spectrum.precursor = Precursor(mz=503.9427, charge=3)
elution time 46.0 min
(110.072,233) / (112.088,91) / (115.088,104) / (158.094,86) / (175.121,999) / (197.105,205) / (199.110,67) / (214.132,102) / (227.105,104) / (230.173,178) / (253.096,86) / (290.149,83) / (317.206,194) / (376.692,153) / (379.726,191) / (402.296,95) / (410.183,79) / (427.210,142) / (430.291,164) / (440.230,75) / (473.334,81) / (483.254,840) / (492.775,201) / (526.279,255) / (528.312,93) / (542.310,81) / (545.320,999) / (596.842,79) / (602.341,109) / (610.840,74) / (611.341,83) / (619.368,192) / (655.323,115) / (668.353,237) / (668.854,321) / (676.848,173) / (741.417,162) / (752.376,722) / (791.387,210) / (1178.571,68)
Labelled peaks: 175.121 = y(1), 290.149 = y(2), 427.210 = y(3), 526.279 = y(4), 655.323 = y(5), 752.376 = y(6), 376.692 = y(6)^2+, 483.254 = y(8)^2+, 317.206 = b(1), 430.291 = b(2), 545.320 = b(3), 602.341 = b(4), 379.726 = b(5)^2+, 492.775 = b(7)^2+, 542.310 = b(8)^2+, 610.840 = b(9)^2+, 668.353 = b(10)^2+, 158.094 = y(1)-NH3, 410.183 = y(3)-NH3, 741.417 = b(5)-NH3, 402.296 = a(2), 199.110 = int(PE-CO), 214.132 = int(GR), 227.105 = int(PE), 253.096 = int(HD), 440.230 = int(GRPE), 110.072 = H immonium, 112.088 = R-NH3 immonium, 230.173 = whole tag, 611.341 = b(9)^2+ iso1, 668.854 = b(10)^2+ iso1
Call: (tmt)-SIDGRPEVHDR
Certainty: secure, 99%
Other possibilities: none close
Mods: a TMT 6/10/11-plex tag on the N-terminus | Theoretical neutral mass: 1508.7898 Da | Matched intensity: 86% | Bond coverage: 10 of 10 | Protein: Radical SAM domain protein (Dhaf_4919, B8G0H7) | Residues: 227-237 | Neutral mass: 1508.806 Da | Cleavage: one end was not made by the enzyme | Stretches of unproven order: none

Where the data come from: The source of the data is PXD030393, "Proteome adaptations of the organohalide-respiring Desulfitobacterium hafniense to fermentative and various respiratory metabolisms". The material is from Desulfitobacterium hafniense DCB-2. Recorded for this sample: strain: DCB-2; material: cells; extract: OFF-Gel peptide fraction; fraction: 05. Proteolytic enzyme: trypsin. Peptides were fragmented with HCD and the spectra were recorded on Orbitrap Fusion Lumos.